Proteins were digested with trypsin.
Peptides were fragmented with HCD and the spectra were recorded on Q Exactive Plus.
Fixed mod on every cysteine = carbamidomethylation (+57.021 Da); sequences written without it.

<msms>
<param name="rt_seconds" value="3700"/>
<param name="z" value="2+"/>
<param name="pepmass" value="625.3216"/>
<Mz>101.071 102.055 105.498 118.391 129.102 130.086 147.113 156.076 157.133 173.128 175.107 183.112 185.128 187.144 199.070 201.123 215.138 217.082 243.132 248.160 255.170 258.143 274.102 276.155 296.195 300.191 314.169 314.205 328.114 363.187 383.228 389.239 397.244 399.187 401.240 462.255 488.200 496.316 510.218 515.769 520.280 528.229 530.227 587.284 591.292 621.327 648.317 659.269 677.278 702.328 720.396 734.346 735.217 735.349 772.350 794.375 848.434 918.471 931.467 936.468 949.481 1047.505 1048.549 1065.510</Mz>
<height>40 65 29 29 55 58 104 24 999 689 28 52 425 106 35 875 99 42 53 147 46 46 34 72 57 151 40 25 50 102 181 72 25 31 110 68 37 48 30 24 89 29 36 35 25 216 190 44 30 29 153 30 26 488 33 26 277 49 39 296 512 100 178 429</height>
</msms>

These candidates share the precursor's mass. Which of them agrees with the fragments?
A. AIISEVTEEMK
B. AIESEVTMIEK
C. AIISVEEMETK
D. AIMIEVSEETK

Answer: B

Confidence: 99%
Ions assigned: 102.055 imm. E | 129.102 y1-18 | 130.086 y1-17 | 147.113 y1 | 157.133 a2 | 185.128 b2 | 258.143 y2-18 | 276.155 y2 | 314.169 b3 | 389.239 y3 | 520.280 y4 | 621.327 y5 | 720.396 y6 | 936.468 y8 | 1047.505 y9-18 | 1065.510 y9
Probable second peptide in the scan: SLVTISGEVDTK/2 at m/z 624.84, with 201.123 b2 | 248.160 y2 | 300.191 b3 | 363.187 y3 | 401.240 b4 | 462.255 y4 | 648.317 y6 | 735.349 y7 | 848.434 y8 | 949.481 y9 | 1048.549 y10